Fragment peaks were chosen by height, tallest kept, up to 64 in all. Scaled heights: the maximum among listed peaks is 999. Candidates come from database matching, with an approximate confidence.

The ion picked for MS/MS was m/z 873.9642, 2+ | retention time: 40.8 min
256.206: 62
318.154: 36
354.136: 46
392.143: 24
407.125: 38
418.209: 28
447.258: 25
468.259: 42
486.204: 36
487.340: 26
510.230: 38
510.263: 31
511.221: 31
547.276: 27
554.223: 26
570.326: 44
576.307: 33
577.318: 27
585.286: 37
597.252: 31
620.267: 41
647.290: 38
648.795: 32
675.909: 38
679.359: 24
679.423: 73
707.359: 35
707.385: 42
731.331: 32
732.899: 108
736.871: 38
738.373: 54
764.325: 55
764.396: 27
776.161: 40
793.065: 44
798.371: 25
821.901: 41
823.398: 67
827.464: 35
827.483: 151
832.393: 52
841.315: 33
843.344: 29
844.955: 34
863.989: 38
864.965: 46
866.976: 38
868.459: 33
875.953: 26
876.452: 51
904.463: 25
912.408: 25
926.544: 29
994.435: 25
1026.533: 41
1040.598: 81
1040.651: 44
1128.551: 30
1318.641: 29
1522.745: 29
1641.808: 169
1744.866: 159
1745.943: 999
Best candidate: (cam)-ILYEMGGVPENIARK
Est. probability: 0.35
Precursor neutral mass: 1745.914 Da
Fragment ions: 487.340 = y4; 827.464 = y7; 926.544 = y8; 1040.598 = y10; 447.258 = b3; 576.307 = b4; 577.318 = y11-H2O++; 1128.551 = b10-H2O; 256.206 = a2; 864.965 = precursor-H2O++

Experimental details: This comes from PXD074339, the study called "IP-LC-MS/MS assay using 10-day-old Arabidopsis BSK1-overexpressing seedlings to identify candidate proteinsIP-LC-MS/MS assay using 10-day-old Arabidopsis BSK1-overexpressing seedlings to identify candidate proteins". Source organism: Arabidopsis thaliana. The study seeks proteins that interact with the kinase BSK1 in Arabidopsis. The sample: material: seedlings; time: 10 days; extract: anti-GFP immunoprecipitation. The protease here was trypsin. Run on timsTOF Pro, fragmented with CID.